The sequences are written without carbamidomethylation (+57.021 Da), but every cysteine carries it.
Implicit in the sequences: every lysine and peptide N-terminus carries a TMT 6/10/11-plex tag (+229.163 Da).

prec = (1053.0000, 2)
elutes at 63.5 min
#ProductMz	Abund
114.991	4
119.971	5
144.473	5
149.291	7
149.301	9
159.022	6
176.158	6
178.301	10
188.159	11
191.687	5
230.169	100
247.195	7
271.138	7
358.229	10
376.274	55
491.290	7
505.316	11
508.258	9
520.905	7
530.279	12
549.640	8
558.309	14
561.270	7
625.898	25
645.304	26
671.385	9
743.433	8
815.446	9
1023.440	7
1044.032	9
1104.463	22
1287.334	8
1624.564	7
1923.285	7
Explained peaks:
y1+ +K	376.27
y2+ +E	505.32
y4+ +FY	815.45
b1+ +Q	358.23
b3+ +GD	530.28
b4+ +D	645.30
b8+	1104.46
whole tag	230.17
Proposed sequence: QGDDEQSDWFYEK (prob. 0.99)
Molecular formula: C88[13C]8H135N19[15N]2O32
Mass error: +3.0 ppm
Backbone bonds with an ion: 7 of 12
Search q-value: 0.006
Measured neutral mass: 2103.985 Da
Order taken from the database: G2-D3, E5-D8, F10-Y11

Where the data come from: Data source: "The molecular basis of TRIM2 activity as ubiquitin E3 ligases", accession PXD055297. Species in the dataset: Homo sapiens and Mus musculus. The sample: method: TMT isobaric labelling, high pH reversed-phase fractionation, nanoLC-MS/MS DDA; fraction: fraction 7. The protease used was trypsin. Fragmentation method: HCD.